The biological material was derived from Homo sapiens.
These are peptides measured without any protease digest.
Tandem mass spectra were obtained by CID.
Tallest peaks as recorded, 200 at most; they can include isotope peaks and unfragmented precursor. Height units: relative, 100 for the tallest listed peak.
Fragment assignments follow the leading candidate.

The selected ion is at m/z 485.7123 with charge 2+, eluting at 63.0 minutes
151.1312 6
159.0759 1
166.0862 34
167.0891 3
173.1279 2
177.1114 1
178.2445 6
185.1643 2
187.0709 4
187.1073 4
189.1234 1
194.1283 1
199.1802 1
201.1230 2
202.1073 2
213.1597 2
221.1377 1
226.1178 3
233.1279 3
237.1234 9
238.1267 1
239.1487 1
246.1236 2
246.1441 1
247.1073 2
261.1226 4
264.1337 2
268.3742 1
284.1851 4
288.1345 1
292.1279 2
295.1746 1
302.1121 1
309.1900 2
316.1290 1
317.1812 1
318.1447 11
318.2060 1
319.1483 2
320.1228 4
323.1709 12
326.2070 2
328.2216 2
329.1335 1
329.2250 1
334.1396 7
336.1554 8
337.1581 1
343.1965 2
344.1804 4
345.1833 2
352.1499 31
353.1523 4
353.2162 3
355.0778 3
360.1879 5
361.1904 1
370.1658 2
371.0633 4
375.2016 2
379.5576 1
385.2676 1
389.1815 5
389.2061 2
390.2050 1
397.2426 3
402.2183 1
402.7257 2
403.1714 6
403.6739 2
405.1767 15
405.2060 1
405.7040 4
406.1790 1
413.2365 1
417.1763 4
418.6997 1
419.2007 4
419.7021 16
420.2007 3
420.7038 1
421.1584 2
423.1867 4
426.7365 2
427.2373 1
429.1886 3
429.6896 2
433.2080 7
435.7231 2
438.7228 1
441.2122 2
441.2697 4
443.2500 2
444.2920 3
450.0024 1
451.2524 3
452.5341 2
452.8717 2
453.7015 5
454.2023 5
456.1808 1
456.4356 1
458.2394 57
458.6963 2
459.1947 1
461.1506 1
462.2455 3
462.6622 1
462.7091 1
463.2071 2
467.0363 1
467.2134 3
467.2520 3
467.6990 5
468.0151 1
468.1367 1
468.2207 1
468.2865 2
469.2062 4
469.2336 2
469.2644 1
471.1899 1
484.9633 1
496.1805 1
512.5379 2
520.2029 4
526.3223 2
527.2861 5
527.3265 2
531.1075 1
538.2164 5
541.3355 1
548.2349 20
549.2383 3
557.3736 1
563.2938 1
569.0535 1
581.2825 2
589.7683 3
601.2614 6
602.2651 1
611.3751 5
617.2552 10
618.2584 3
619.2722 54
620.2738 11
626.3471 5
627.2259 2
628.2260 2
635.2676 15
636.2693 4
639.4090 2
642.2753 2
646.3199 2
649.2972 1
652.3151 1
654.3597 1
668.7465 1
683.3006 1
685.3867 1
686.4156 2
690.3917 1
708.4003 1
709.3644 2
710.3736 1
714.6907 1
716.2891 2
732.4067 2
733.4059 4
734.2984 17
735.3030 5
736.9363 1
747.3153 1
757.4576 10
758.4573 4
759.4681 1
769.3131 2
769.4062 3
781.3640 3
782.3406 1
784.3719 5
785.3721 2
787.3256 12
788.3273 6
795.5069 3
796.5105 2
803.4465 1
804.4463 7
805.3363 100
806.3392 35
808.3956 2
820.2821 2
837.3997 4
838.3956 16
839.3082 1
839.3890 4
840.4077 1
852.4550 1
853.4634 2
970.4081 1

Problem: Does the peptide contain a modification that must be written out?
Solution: No, none.

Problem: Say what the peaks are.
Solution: 166.0862 (y1 +F), 237.1234 (y2 +A), 352.1499 (y3 +D), 423.1867 (y4 +A), 538.2164 (y5 +D), 635.2676 (y6 +P), 782.3406 (y7 +F), 336.1554 (b3 +TSF), 433.2080 (b4 +P), 548.2349 (b5 +D), 619.2722 (b6 +A), 734.2984 (b7 +D), 805.3363 (b8 +A), 334.1396 (y3-H2O), 405.1767 (y4-H2O), 520.2029 (y5-H2O), 617.2552 (y6-H2O), 318.1447 (b3-H2O), 601.2614 (b6-H2O), 716.2891 (b7-H2O), 787.3256 (b8-H2O), 159.0759 (internal DA-CO), 187.0709 (internal DA), 167.0891 (y1 M+1), 238.1267 (y2 M+1), 319.1483 (b3-H2O M+1), 337.1581 (b3 M+1), 353.1523 (y3 M+1), 406.1790 (y4-H2O M+1), 549.2383 (b5 M+1), 602.2651 (b6-H2O M+1), 618.2584 (y6-H2O M+1), 620.2738 (b6 M+1), 636.2693 (y6 M+1), 735.3030 (b7 M+1), 788.3273 (b8-H2O M+1), 806.3392 (b8 M+1)

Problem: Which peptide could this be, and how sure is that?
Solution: TSFPDADAF (near certain, 99%)

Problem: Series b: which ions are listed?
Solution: b3, b4, b5, b6, b7 and b8.

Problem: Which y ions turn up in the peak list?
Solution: y1, y2, y3, y4, y5, y6 and y7.

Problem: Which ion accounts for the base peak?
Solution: For m/z 805.3363, the assignment is b8: the first 8 residues (TSFPDADA), charge 1+.

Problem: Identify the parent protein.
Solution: Emerin (EMD, P50402), residues 122 to 130.